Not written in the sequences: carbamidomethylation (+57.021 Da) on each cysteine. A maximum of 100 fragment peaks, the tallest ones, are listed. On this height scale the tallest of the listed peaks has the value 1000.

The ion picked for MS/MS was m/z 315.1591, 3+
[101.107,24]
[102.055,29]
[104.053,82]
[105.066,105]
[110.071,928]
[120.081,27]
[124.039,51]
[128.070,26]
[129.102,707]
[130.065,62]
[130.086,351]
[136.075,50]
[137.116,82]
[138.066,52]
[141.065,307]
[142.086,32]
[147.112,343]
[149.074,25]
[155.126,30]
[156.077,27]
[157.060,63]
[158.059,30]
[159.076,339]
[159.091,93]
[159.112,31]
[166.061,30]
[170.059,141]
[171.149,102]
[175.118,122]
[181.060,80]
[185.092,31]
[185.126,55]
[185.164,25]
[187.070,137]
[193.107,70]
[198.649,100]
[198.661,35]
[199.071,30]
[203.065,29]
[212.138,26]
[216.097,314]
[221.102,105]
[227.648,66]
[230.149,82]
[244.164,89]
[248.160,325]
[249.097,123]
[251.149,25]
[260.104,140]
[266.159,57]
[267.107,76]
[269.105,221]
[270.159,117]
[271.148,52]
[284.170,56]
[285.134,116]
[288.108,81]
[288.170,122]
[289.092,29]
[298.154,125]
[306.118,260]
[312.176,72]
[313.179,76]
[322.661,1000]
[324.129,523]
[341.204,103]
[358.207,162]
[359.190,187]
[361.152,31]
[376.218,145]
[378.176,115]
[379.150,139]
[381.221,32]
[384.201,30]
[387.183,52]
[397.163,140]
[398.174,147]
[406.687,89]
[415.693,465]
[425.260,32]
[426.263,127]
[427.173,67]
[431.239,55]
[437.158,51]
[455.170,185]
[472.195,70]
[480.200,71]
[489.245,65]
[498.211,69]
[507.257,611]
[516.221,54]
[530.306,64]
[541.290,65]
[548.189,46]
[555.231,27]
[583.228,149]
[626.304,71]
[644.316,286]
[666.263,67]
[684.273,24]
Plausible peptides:
1. IGEHMQTK, probability 99%
Formula: C39H66N12O13S; Cleavages seen: 7 of 7; From protein: Bromodomain-containing protein 1 (BRD1, O95696); Organism: Homo sapiens
Matched peaks: 147.112 [y1]; 248.160 [y2]; 376.218 [y3]; 507.257 [y4]; 644.316 [y5]; 322.661 [y5 2+]; 387.183 [y6 2+]; 415.693 [y7 2+]; 129.102 [y1-H2O]; 130.086 [y1-NH3]; 230.149 [y2-H2O]; 358.207 [y3-H2O]; 359.190 [y3-NH3]; 489.245 [y4-H2O]; 626.304 [y5-H2O]; 378.176 [y6-H2O 2+]; 406.687 [y7-H2O 2+]; 159.076 [int. GE-CO]; 187.070 [int. GE]; 249.097 [int. EH-H2O]; 260.104 [int. MQ]; 267.107 [int. EH]; 269.105 [int. HM]; 306.118 [int. GEH-H2O]; 324.129 [int. GEH]; 361.152 [int. MQT]; 397.163 [int. HMQ]; 455.170 [int. GEHM]; 498.211 [int. HMQT]; 101.107 [imm(K)]; 102.055 [imm(E)]; 104.053 [imm(M)]; 110.071 [imm(H)]

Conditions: organism=Homo sapiens. Sample details: strain: HEK293; material: cells; extract: total proteome; method: SILAC labelling; fraction: 14. enzyme=trypsin. Frag. method: HCD.